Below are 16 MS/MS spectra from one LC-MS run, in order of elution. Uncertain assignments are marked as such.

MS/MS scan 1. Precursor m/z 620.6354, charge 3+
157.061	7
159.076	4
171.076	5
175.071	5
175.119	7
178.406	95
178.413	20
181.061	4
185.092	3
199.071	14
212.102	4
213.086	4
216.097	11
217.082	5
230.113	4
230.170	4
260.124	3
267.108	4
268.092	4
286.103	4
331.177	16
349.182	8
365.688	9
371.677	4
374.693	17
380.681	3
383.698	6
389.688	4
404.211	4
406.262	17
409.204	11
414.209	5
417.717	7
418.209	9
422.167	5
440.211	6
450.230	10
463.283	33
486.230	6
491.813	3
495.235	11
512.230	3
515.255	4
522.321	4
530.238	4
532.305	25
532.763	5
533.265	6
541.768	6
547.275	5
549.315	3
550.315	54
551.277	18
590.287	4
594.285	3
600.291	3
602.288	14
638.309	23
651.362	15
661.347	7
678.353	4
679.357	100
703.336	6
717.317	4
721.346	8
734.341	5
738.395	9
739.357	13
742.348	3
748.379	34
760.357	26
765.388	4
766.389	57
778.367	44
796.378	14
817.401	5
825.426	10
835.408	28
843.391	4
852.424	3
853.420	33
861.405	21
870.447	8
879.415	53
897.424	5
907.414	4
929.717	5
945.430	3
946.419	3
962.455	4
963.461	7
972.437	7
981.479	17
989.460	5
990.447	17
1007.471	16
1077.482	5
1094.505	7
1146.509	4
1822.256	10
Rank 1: none found

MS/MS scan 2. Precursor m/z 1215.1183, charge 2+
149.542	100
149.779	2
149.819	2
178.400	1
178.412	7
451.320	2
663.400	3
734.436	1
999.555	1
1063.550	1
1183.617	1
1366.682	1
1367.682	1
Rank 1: (tmtpro)-AM(ox)LNNAQPDQYEAPDK(tmtpro)
Est. probability: 90%
Formula: C92[13C]14H167N23[15N]4O35S
Residues whose order the peaks leave open: A1-Q7, P8-E12, P14-D15
Peaks accounted for: y3 663.400 | y1 451.320 | b7 1063.550 | y9 iso1 1367.682 | y9 1366.682 | b7-CH4SO 999.555 | y4 734.436

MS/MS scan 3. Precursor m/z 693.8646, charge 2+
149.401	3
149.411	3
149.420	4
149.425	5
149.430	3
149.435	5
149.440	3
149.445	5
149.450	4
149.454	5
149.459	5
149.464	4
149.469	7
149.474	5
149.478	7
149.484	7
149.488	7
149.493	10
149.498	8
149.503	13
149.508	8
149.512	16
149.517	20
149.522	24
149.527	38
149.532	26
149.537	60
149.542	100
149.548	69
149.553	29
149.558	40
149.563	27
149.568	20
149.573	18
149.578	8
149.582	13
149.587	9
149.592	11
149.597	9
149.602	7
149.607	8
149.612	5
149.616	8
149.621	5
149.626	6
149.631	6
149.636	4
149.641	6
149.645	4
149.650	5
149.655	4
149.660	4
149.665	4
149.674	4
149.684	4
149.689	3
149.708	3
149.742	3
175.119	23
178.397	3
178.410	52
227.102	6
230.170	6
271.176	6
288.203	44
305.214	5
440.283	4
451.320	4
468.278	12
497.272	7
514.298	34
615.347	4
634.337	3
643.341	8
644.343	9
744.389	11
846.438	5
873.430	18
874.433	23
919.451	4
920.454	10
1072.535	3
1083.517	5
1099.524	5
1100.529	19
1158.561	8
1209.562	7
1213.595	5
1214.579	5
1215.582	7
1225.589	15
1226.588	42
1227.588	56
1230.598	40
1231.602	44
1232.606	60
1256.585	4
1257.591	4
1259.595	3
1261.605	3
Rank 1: (tmtpro)-YFEEPELR
Est. probability: 70%
Peaks accounted for: y2 288.203 | y4 514.298 | y1 175.119 | b4 873.430 | b1 468.278 | b3 744.389 | y5 643.341 | y4-NH3 497.272 | y2-NH3 271.176 | whole tag 305.214 | b6 1099.524 | a1 440.283 | b2 615.347 | y7 919.451

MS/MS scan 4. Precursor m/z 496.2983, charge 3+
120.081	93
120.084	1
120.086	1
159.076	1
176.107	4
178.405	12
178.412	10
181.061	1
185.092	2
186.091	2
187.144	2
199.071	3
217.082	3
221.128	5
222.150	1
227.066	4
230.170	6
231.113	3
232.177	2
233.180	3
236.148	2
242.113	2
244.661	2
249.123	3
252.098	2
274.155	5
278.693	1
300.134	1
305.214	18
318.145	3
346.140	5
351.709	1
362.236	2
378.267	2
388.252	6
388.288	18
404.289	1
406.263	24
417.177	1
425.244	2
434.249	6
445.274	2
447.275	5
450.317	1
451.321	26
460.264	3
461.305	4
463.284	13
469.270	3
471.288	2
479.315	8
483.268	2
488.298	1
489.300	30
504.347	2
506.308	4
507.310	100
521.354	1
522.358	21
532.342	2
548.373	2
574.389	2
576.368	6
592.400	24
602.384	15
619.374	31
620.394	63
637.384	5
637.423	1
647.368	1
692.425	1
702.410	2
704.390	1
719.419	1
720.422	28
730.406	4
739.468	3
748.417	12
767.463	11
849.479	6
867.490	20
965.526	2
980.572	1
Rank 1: (tmtpro)-TTIFT(-h2o)DAK(tmtpro)
Est. probability: 65%
Runners-up: (tmtpro)-TTIFTD(-h2o)AK(tmtpro) (prob. 25%)
Peaks accounted for, assuming the first: b2 507.310 | immonium F 120.081 | b3 620.394 | y3-H2O 619.374 | b2-H2O 489.300 | y4 720.422 | y1 451.321 | b1 406.263 | a3 592.400 | y2 522.358 | y5 867.490 | whole tag 305.214 | b3-H2O 602.384 | b4 767.463 | a2 479.315 | y5-H2O 849.479 | y5++ 434.249 | int(FT(-h2o)D) 346.140 | y3 637.384 | a4 739.468 | int(T(-h2o)D) 199.071 | int(FT(-h2o)) 231.113 | y2-H2O 504.347 | y4-H2O 702.410 | b6 965.526 | y5-H2O++ 425.244 | a1 378.267 | y4-H2O++ 351.709 | y6 980.572 | int(FT(-h2o)DA) 417.177 | int(T(-h2o)D-H2O) 181.061

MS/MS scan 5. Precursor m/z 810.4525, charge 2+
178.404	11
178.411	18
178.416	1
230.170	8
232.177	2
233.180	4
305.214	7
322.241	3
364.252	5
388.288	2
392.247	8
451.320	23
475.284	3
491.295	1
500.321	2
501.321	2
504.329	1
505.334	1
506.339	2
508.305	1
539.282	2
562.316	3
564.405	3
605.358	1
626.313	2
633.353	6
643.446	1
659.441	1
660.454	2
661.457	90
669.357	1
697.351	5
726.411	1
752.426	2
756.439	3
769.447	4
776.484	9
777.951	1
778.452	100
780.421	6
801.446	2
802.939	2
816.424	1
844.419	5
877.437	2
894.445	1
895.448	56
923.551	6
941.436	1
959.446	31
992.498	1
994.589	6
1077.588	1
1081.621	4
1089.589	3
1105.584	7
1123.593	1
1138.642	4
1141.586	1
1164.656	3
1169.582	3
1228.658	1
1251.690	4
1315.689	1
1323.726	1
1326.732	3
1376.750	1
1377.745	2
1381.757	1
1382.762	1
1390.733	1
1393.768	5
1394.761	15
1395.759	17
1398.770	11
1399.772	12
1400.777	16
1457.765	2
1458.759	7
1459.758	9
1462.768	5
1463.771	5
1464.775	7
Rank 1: (tmtpro)-SM(ox)SAFDPLK(tmtpro)
Est. probability: 99%
Formula: C60[13C]14H120N12[15N]4O21S
Residues whose order the peaks leave open: none
Peaks accounted for: precursor-CH4SO++ 778.452 | y3 661.457 | b6-CH4SO 895.448 | b6 959.446 | y1 451.320 | y4 776.484 | b1 392.247 | b8-CH4SO 1105.584 | whole tag 305.214 | b5-CH4SO 780.421 | b4-CH4SO 633.353 | y5 923.551 | y6 994.589 | b4 697.351 | a1 364.252 | b5 844.419 | y7 1081.621 | y8-CH4SO 1164.656 | b8 1169.582 | y2 564.405 | b2-CH4SO 475.284 | b3-CH4SO 562.316 | b3 626.313 | precursor-H2O++ 801.446 | b2 539.282 | y8 1228.658 | b6-H2O 941.436 | y3-H2O 643.446 | a4 669.357 | b7-CH4SO 992.498 | a5 816.424 | a8 1141.586

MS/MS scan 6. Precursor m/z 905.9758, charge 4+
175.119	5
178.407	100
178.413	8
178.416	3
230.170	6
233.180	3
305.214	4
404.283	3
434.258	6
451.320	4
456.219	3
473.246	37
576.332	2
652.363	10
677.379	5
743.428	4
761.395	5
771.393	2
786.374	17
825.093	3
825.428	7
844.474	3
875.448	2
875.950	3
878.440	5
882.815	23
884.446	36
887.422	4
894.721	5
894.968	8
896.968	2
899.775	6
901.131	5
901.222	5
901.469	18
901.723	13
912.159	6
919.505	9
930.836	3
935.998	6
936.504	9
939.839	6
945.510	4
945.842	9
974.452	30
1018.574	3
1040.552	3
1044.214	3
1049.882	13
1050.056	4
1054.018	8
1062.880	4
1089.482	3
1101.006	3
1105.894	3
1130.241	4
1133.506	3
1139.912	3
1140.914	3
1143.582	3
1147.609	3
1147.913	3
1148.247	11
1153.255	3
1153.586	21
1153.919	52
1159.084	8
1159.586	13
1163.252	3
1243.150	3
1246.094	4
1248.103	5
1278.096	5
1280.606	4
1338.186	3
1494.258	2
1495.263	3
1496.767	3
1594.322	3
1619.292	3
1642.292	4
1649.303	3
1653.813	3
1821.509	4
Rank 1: (tmtpro)-EAATLEVERPLPMEVEK(tmtpro)N(deam)STPSEPGSGR picked at isotope +1
Est. probability: 90%
Formula: C142[13C]14H257N37[15N]4O54S
Residues whose order the peaks leave open: L5-E6, P10-L11, P12-E14, V15-E16, P21-E23, P24-G27
Peaks accounted for: y5 473.246 | y10 974.452 | b18+++ 882.815 | precursor-NH3++++ 901.469 | y8 786.374 | b23+++ 1049.882 | y19++ iso1 1159.586 | precursor-NH3++++ iso1 901.723 | b9++ 652.363 | b20+++ iso1 945.842 | b14++ iso1 936.504 | b6 919.505 | y17++ 1054.018 | y19++ 1159.084 | y20+++ iso1 825.428 | b14++ 935.998 | b1 434.258 | y22+++ 901.131 | y12++ 761.395 | b4 677.379 | precursor-H2O++++ 901.222 | y1 175.119 | y9 887.422 | b16++ 1050.056 | y27+++ 1062.880 | b20+++ 945.510 | whole tag 305.214 | y11 1089.482 | b8 1147.609 | y5-NH3 456.219 | b7 1018.574 | y20+++ 825.093 | y14++ iso1 875.950 | b17+++ 844.474 | y14++ 875.448 | b3 576.332

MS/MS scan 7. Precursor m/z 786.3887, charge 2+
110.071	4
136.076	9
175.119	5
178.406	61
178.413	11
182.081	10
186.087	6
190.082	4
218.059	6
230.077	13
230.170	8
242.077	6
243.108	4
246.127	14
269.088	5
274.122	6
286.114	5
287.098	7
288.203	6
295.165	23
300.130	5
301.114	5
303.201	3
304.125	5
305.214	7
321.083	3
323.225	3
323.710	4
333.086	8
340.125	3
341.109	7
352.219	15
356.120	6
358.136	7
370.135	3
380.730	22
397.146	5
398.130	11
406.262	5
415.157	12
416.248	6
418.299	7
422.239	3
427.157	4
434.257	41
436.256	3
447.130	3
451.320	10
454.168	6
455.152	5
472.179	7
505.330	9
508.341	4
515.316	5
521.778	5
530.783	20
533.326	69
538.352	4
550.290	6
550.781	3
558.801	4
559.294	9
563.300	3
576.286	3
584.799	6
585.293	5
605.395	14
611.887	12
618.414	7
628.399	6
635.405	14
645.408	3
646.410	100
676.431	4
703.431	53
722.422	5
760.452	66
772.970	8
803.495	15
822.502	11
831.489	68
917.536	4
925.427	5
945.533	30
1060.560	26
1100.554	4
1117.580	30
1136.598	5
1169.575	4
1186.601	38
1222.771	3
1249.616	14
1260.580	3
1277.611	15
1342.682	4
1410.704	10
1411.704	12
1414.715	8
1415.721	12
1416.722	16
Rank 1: (tmtpro)-EVLGGANDGC(cam)LY
Est. probability: 99%
Formula: C61[13C]7H107N15[15N]2O23S
Residues whose order the peaks leave open: none
Peaks accounted for: b3 646.410 | b2 533.326 | b6 831.489 | b5 760.452 | b4 703.431 | b1 434.257 | b7 945.533 | b9 1117.580 | b8 1060.560 | y2 295.165 | b10 1277.611 | a6 803.495 | a10 1249.616 | int(C(cam)L-CO) 246.127 | int(ND) 230.077 | y1 182.081 | a2 505.330 | immonium Y 136.076 | int(DGC(cam)) 333.086 | whole tag 305.214 | int(GAND) 358.136 | int(NDG) 287.098 | a3 618.414 | int(GC(cam)) 218.059 | int(AN) 186.087 | b3-H2O 628.399 | int(C(cam)L) 274.122 | a1 406.262 | int(GGAN) 300.130 | b2-H2O 515.316 | int(AND) 301.114 | b9-NH3 1100.554 | a7 917.536 | int(GAN) 243.108 | b10-NH3 1260.580 | int(NDGC(cam)) 447.130

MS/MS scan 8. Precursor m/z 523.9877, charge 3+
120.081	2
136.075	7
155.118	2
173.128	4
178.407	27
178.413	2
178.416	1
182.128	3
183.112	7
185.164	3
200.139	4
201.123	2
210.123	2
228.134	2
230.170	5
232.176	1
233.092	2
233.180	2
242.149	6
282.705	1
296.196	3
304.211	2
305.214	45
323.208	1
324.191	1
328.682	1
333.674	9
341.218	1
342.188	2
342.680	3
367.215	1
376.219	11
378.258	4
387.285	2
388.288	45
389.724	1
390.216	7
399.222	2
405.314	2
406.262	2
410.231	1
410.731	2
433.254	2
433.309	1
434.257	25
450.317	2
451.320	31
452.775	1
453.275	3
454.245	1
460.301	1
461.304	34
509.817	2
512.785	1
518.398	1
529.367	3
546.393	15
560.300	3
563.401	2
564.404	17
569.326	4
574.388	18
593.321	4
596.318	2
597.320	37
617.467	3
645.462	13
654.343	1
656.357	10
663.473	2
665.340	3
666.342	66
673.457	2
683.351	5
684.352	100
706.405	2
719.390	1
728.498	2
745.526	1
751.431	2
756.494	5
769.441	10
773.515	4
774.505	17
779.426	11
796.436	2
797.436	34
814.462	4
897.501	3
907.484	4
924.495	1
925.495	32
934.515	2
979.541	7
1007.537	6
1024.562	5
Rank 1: no peptide assigned

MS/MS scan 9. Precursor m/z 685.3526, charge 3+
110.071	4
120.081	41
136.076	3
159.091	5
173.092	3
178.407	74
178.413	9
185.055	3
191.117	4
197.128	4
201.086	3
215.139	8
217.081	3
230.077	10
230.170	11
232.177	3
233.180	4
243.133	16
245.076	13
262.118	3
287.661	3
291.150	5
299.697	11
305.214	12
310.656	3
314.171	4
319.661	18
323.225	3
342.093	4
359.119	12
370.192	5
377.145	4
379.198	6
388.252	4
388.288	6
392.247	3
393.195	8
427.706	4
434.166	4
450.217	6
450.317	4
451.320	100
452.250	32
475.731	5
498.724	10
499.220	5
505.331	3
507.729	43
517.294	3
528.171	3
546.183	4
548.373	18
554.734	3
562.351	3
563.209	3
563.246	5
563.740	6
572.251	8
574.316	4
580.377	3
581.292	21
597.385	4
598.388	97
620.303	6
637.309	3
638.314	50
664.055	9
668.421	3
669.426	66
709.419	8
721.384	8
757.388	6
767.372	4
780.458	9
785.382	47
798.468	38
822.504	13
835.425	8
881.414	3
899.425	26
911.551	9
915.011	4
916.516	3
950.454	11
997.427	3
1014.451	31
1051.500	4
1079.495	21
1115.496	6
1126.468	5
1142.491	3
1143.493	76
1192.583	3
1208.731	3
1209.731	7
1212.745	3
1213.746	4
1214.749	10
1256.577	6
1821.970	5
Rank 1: (tmtpro)-M(ox)EGFNDELEAFK(tmtpro)
Est. probability: 99%
Formula: C79[13C]14H142N16[15N]4O29S
Residues whose order the peaks leave open: none
Peaks accounted for: y1 451.320 | y2 598.388 | b7 1143.493 | y3 669.426 | b3 638.314 | b4 785.382 | immonium F 120.081 | y4 798.468 | b1 452.250 | b6 1014.451 | b5 899.425 | b2 581.292 | b7-CH4SO 1079.495 | int(EL) 243.133 | int(DE) 245.076 | int(NDE) 359.119 | whole tag 305.214 | y2++ 299.697 | b6-CH4SO 950.454 | int(ND) 230.077 | y5 911.551 | y4-H2O 780.458 | int(EL-CO) 215.139 | b5-CH4SO 835.425 | b4-CH4SO 721.384 | a7 1115.496 | b8 1256.577 | b3-H2O 620.303 | a4 757.388 | b7-NH3 1126.468 | b3-CH4SO 574.316 | int(FND) 377.145 | int(LEA) 314.171 | int(GFND) 434.166 | b4-H2O 767.372 | b2-CH4SO 517.294 | b6-NH3 997.427 | y2-H2O 580.377 | int(EA-CO) 173.092 | b5-H2O 881.414 | int(DE-CO) 217.081 | int(EA) 201.086 | int(FN) 262.118 | b8-CH4SO 1192.583

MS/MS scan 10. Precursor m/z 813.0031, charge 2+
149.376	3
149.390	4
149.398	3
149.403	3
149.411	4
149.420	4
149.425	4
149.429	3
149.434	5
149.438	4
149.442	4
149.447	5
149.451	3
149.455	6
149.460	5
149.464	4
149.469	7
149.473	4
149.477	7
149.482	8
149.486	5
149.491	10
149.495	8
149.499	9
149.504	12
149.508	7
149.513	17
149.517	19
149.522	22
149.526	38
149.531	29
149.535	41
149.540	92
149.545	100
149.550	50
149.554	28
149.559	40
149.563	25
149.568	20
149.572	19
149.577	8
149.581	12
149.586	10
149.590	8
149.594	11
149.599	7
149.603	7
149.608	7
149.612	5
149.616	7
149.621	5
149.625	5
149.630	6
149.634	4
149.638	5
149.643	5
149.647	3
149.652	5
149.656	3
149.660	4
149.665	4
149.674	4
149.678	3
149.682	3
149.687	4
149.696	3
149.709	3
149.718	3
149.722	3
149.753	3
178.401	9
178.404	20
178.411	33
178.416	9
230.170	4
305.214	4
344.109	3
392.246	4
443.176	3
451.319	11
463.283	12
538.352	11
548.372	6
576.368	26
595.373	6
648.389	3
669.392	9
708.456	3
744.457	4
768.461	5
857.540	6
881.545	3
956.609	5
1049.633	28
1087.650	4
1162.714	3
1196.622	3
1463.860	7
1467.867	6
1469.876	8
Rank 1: (tmtpro)-SALPALVMSK(tmtpro)
Est. probability: 90%
Formula: C61[13C]14H131N13[15N]4O19S
Residues whose order the peaks leave open: P4-A5
Peaks accounted for: y7 1049.633 | b3 576.368 | b2 463.283 | y2 538.352 | y1 451.319 | y3 669.392 | b6 857.540 | a3 548.372 | b7 956.609 | y4 768.461 | b5 744.457 | b1 392.246 | whole tag 305.214 | b8 1087.650 | y8 1162.714 | y5 881.545

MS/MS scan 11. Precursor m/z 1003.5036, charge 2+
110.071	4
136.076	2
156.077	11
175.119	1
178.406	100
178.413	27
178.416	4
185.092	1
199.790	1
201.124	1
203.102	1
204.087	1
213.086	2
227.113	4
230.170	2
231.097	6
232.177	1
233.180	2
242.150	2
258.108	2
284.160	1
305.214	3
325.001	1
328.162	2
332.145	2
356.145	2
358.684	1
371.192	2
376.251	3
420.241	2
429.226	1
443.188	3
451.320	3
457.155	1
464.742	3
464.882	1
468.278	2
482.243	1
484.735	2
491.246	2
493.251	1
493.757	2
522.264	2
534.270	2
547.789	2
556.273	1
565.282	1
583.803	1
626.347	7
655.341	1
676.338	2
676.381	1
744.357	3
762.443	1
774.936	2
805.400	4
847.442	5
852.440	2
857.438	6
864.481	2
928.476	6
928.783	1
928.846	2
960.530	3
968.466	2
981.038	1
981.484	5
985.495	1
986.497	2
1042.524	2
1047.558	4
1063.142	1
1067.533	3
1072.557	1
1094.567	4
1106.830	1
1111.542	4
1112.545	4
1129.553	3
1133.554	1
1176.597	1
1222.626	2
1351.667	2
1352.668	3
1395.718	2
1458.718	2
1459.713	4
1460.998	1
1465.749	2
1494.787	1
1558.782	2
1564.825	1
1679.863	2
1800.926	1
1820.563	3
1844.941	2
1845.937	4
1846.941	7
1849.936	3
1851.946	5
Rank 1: (tmtpro)-YGTPEELQELVDTAH
Est. probability: 90%
Formula: C82[13C]7H137N19[15N]2O31
Residues whose order the peaks leave open: G2-T3, P4-E5, L10-V11
Peaks accounted for: y1 156.077 | b3 626.347 | b6 981.484 | immonium H 110.071 | b7 1094.567 | y2 227.113 | b9 iso1 1352.668 | y4 443.188 | whole tag 305.214 | b9 1351.667 | immonium Y 136.076 | b5 852.440 | b1 468.278 | b8 1222.626 | y3 328.162 | y6 655.341

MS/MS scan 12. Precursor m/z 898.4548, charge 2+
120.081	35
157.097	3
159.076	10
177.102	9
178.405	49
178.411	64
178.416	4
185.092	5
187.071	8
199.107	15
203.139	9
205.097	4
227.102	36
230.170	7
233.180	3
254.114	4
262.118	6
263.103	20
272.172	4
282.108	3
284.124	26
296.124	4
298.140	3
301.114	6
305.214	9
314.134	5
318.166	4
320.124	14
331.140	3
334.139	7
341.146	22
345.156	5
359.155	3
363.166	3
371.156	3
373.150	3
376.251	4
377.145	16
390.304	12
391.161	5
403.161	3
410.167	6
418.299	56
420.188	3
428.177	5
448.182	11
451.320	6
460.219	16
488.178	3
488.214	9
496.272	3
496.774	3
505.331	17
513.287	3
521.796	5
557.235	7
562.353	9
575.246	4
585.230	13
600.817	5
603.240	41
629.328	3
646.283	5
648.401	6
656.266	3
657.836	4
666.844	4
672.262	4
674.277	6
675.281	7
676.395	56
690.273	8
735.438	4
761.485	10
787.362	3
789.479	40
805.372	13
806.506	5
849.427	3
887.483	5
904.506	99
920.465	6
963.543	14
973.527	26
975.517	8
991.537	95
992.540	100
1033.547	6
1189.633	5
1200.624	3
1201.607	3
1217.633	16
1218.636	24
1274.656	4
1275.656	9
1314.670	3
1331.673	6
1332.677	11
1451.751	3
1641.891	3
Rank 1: (tmtpro)-ISGNLDSPEGGFDAI
Est. probability: 99%
Formula: C72[13C]7H123N17[15N]2O28
Residues whose order the peaks leave open: P8-E9, A14-I15
Peaks accounted for: b7 iso1 992.540 | b6 904.506 | b7 991.537 | b4 676.395 | b1 418.299 | int(PEGGFD) 603.240 | b5 789.479 | immonium F 120.081 | int(PEG) 284.124 | b7-H2O 973.527 | b9 iso1 1218.636 | int(PEGG) 341.146 | b2 505.331 | b9 1217.633 | int(GGFD) 377.145 | int(GFD) 320.124 | a7 963.543 | y8 805.372 | a1 390.304 | a5 761.485 | b3 562.353 | y2 203.139 | int(PEGGF) 488.214 | whole tag 305.214 | int(FDA) 334.139 | int(GGF) 262.118 | a4 648.401 | b11 1331.673 | b6-NH3 887.483 | a9 1189.633 | int(SPE) 314.134 | int(EGGF) 391.161 | b10 1274.656 | int(SPE-H2O) 296.124 | y3 318.166 | y8-H2O 787.362 | int(SPEG) 371.156

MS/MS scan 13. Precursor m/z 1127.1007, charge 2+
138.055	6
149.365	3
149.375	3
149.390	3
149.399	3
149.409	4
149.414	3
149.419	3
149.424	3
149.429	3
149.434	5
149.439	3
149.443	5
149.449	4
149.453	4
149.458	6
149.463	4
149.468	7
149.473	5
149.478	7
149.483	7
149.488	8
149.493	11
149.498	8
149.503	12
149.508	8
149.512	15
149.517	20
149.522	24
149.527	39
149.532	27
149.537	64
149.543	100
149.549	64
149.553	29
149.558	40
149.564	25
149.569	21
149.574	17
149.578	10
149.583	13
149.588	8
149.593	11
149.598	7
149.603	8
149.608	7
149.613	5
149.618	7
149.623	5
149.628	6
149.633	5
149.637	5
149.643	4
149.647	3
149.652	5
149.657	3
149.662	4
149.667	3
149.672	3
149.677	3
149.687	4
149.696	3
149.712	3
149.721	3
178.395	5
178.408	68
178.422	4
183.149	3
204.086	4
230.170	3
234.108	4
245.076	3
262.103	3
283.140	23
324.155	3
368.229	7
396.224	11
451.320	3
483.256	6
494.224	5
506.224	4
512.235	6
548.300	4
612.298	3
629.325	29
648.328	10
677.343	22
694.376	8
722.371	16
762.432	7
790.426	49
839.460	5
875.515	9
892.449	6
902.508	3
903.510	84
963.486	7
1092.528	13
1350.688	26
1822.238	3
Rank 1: (tmtpro)-GGEELLPPESTPIPANLSQ
Est. probability: 30%
Peaks accounted for: b6 903.510 | b5 790.426 | y6 629.325 | y13 1350.688 | b4 677.343 | a6 875.515 | a5 762.432 | y8 839.460 | b3 548.300 | y2 234.108 | y6-NH3 612.298

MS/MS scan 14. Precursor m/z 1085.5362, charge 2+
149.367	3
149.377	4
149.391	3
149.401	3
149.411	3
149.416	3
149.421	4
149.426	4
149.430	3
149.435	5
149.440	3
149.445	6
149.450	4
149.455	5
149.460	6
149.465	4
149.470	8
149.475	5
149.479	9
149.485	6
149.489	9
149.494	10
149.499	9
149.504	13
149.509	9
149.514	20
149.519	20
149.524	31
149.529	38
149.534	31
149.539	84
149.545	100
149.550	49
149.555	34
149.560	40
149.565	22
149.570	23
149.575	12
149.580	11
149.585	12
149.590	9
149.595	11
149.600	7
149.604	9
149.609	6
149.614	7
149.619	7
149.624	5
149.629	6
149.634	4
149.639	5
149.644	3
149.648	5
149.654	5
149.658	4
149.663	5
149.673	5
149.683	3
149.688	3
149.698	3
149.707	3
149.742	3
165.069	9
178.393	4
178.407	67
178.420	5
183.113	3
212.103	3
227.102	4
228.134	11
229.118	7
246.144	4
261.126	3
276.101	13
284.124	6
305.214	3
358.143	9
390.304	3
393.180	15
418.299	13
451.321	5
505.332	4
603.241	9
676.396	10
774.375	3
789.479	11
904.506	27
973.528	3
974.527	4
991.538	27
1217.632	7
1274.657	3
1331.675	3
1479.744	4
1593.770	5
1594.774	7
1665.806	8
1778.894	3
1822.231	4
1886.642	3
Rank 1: (tmtpro)-ISGNLDSPEGGFDAIM(ox)QV
Est. probability: 90%
Formula: C87[13C]7H149N21[15N]2O33S
Residues whose order the peaks leave open: G3-N4, P8-E9, F12-D13, A14-I15, Q17-V18
Peaks accounted for: b7 991.538 | b6 904.506 | y3 393.180 | b1 418.299 | b5 789.479 | y2-H2O 228.134 | b4 676.396 | b13 iso1 1594.774 | y2-NH3 229.118 | b9 1217.632 | b13 1593.770 | b2 505.332 | y2 246.144 | whole tag 305.214 | b10 1274.657 | b7-H2O 973.528 | a1 390.304 | b11 1331.675

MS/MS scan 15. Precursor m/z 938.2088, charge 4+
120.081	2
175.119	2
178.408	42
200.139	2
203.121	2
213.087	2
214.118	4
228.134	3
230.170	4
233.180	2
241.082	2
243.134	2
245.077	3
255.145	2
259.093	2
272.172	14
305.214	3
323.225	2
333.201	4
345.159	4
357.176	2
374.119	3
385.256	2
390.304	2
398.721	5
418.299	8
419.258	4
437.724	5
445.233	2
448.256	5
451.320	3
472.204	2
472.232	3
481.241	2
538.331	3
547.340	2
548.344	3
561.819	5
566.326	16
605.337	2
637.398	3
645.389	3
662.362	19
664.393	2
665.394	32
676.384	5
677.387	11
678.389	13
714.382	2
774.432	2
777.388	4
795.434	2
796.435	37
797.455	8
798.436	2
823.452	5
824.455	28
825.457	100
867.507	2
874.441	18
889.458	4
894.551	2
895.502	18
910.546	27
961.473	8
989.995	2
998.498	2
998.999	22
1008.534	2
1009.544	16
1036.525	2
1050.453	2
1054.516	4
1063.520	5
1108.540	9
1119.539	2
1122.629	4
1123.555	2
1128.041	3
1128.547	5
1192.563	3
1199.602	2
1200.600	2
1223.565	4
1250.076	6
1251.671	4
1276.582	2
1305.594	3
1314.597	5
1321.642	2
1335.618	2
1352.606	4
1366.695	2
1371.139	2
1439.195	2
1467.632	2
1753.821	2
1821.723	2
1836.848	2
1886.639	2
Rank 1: (tmtpro)-NFVMVNLEDEEEPK(tmtpro)DEDFSPDGGYIPR
Est. probability: 99%
Formula: C153[13C]14H251N35[15N]4O56S
Residues whose order the peaks leave open: P13-K14, G23-Y24
Peaks accounted for: b4 796.435 | b3 665.394 | y15++ 998.999 | y6 662.362 | y8 874.441 | b5 895.502 | b2 566.326 | b6 1009.544 | y2 272.172 | y10 1108.540 | y9 961.473 | y19++ 1250.076 | y16++ 1063.520 | y17++ iso1 1128.547 | y8++ 437.724 | y20++ 1314.597 | int(PK(tmtpro)DED) 889.458 | int(VN) 214.118 | y7 777.388 | b1 419.258 | b7 1122.629 | y16-H2O++ 1054.516 | y12 1352.606 | b8 1251.671 | int(MVN) 345.159 | y11 1223.565 | whole tag 305.214 | y17++ 1128.041 | y9-H2O++ 472.232 | a3 637.398 | y18++ 1192.563 | int(EDE) 374.119 | int(ED) 245.077 | int(PK(tmtpro)D) 645.389 | a2 538.331 | int(NL) 228.134 | y20-H2O++ 1305.594 | int(NL-CO) 200.139 | y5 605.337 | immonium F 120.081 | y3 385.256 | int(EPK(tmtpro)D) 774.432 | y13 1467.632 | y9++ 481.241 | int(EE) 259.093 | y1 175.119 | y2-NH3 255.145 | b12 1753.821 | a5 867.507 | int(NLED) 472.204 | int(PD) 213.087 | int(PK(tmtpro)DEDF) 1036.525 | int(NLE) 357.176 | y15-H2O++ 989.995 | y21++ 1371.139 | int(EE-H2O) 241.082 | b15++ 1199.602 | b9 1366.695 | b17++ 1321.642 | int(LE) 243.134

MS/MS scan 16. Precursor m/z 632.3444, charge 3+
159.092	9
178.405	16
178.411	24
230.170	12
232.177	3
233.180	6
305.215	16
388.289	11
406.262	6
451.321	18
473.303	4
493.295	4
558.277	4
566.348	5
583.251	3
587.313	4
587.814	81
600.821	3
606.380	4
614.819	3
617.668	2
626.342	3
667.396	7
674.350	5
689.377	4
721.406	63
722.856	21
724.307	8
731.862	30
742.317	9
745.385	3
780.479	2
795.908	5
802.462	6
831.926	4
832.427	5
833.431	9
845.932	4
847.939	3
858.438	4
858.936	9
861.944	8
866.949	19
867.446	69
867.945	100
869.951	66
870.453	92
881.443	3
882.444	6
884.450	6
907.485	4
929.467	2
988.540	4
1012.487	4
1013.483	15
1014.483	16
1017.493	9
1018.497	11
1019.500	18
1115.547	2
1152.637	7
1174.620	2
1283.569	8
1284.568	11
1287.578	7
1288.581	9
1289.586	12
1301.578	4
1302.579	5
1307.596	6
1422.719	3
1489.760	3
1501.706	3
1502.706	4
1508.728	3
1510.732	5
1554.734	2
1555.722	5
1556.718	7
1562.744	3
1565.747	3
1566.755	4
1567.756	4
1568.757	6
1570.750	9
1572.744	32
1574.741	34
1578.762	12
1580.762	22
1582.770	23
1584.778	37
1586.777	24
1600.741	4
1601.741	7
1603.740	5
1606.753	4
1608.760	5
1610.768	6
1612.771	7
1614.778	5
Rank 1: unidentified

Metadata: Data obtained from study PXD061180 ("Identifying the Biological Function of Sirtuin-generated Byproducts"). Organism of origin: Homo sapiens. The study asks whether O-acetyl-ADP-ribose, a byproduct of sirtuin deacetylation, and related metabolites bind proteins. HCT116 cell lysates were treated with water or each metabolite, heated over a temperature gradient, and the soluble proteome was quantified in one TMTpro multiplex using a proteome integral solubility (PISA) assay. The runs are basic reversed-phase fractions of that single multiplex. Recorded for this sample: strain: HCT116; material: cell lysate; extract: soluble fraction after 48-58 °C heat gradient; multiplexed treatments: water control, O-acetyl-ADP-ribose, ADP-ribose, nicotinamide, NAD, AMP (1 mM each). Proteins were subjected to digestion with trypsin. The instrument was Orbitrap Fusion Lumos, and the fragmentation method was HCD.